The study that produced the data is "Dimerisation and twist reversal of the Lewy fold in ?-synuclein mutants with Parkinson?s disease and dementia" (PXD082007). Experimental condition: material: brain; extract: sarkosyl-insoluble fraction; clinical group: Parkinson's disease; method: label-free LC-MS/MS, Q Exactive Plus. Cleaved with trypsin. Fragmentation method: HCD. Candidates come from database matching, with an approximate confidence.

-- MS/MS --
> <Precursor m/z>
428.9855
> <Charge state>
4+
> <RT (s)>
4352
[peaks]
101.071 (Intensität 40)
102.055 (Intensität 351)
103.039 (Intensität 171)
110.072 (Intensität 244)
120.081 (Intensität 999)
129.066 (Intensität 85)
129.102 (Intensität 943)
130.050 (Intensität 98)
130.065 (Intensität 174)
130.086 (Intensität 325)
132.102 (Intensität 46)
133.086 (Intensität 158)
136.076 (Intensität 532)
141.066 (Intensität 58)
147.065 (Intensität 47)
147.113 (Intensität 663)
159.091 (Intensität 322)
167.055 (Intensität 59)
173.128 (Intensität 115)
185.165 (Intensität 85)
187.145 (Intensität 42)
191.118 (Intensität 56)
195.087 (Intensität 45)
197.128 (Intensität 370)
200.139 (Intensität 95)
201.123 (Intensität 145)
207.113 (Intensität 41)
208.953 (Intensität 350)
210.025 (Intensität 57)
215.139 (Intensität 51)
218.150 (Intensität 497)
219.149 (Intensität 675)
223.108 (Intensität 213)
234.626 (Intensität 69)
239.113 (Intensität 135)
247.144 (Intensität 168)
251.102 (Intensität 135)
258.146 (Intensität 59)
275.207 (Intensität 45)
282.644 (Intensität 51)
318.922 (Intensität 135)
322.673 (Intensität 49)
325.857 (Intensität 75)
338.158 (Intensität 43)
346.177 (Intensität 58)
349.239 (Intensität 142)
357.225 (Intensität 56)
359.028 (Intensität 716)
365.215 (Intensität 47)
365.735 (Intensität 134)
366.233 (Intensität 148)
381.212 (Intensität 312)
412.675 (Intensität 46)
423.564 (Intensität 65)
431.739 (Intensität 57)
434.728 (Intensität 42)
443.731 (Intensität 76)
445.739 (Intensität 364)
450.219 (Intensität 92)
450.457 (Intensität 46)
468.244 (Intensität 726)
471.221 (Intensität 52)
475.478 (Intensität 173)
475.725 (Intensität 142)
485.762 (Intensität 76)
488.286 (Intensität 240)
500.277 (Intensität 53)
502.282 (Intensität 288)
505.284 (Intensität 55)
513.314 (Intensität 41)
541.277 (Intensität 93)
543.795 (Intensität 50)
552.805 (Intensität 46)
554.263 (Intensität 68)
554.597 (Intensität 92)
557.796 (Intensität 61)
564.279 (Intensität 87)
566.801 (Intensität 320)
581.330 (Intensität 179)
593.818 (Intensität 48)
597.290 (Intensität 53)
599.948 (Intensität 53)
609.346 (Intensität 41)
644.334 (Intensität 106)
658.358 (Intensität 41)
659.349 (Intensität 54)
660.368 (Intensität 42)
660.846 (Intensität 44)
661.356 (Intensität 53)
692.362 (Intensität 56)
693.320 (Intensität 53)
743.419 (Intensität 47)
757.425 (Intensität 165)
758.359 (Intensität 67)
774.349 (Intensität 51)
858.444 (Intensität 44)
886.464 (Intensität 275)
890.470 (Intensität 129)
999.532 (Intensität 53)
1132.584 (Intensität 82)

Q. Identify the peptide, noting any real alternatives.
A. FVKERTEIELSYAK (0.99)

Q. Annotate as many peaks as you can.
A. 102.055 (E immonium), 120.081 (F immonium), 129.102 (y1-H2O), 130.086 (y1-NH3), 136.076 (Y immonium), 147.113 (y1), 200.139 (y2-H2O), 201.123 (y2-NH3), 218.150 (y2), 219.149 (a2), 223.108 (internal SY-CO), 234.626 (y4^2), 247.144 (b2), 251.102 (internal SY), 258.146 (internal KE), 357.225 (b3-H2O), 381.212 (y3), 445.739 (b7^2), 468.244 (y4), 502.282 (b8^2), 513.314 (internal VKER), 557.796 (b9-H2O^2), 566.801 (b9^2), 581.330 (y5), 660.846 (y11-H2O^2), 692.362 (y6-H2O), 743.419 (b6-H2O), 890.470 (b7)

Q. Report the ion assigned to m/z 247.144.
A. m/z 247.144 is assigned as b2, that is, the first 2 residues (FV), charge 1+.

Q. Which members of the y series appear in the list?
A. y1, y2, y3, y4 and y5.

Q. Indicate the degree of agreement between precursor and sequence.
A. theoretical_mz=428.9859; error=-0.9 ppm.